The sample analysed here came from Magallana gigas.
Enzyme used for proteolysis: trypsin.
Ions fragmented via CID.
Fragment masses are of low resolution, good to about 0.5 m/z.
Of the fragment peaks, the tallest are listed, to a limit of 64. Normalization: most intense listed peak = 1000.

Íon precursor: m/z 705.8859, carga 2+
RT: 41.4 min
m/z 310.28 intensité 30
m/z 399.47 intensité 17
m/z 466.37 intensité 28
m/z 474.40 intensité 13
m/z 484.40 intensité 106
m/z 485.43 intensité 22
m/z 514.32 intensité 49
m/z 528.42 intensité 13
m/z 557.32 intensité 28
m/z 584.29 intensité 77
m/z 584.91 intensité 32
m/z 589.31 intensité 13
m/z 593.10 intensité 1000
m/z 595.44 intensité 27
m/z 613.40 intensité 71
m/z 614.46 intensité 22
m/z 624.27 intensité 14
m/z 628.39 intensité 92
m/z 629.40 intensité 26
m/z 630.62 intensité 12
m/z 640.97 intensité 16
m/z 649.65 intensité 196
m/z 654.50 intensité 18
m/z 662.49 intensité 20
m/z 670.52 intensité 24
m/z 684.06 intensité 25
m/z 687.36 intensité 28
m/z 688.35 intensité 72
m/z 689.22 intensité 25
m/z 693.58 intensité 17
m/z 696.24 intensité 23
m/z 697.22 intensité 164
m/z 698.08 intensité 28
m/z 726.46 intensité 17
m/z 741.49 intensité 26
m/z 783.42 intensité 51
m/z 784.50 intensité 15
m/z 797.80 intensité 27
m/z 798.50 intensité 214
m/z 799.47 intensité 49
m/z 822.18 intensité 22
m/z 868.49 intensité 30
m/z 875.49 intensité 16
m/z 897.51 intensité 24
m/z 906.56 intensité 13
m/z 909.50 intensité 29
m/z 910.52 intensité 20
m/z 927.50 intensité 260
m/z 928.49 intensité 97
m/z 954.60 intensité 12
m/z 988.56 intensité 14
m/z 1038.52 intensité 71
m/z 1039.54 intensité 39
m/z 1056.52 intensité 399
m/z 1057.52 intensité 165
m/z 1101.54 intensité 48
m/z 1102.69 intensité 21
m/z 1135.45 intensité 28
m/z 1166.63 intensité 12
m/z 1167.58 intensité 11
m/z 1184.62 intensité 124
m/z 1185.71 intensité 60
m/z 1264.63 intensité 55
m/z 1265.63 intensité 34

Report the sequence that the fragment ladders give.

The neutral mass of the precursor (m/z 705.8859, 2+) is 1409.757 Da.

y ladder from the C-terminus, baseline water + proton = 19.018:
y2 310.28: +291.26 = a mass that would fit K/Q + Y
y4 514.32: +204.04 = a mass that would fit C + T, or F + G, or G + M(+15.99)
y5 628.39: +114.07 = N
y6 741.49: +113.10 = L/I
y7 798.50: +57.01 = G
y8 927.50: +129.00 = E
y9 1056.52: +129.02 = E
y10 1184.62: +128.10 = K/Q
Last y ion to MH+: 226.14 = a mass that would fit E + P, or L/I + L/I

b series, N-terminal end first, starting from the mass of a proton (1.007):
b? 484.40: +483.39 = residues left unassigned
b? 613.40: +129.00 = E
b? 670.52: +57.12 = G
b? 783.42: +112.90 = L/I
b? 897.51: +114.09 = N
b? 954.60: +57.09 = G
b? 1101.54: +146.94 = F
b? 1264.63: +163.09 = Y
(MH+ - H2O) less the final b ion: 128.12 = K/Q

Putting the steps together: <gap 226.14>(K/Q)EEGLNGFY(K/Q). This is not a full sequence. Leu and Ile weigh the same, so both are written L.

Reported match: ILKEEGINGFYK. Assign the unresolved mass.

226.14 = IL (calculated 226.168)
The whole peptide comes to 1409.755 Da, against 1409.757 measured.

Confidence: 0.99
Ions assigned: 310.28 y2 | 514.32 y4 | 628.39 y5 | 741.49 y6 | 798.50 y7 | 927.50 y8 | 1056.52 y9 | 1184.62 y10 | 593.10 y10²⁺ | 649.65 y11²⁺ | 484.40 b4 | 613.40 b5 | 670.52 b6 | 783.42 b7 | 897.51 b8 | 954.60 b9 | 1101.54 b10 | 1264.63 b11 | 909.50 y8-H2O | 1038.52 y9-H2O | 1166.63 y10-H2O | 466.37 b4-H2O | 595.44 b5-H2O | 697.22 precursor-H2O²⁺ | 485.43 b4+i | 614.46 b5+i | 629.40 y5+i | 784.50 b7+i | 799.47 y7+i | 928.49 y8+i | 1057.52 y9+i | 1102.69 b10+i | 1185.71 y10+i | 1265.63 b11+i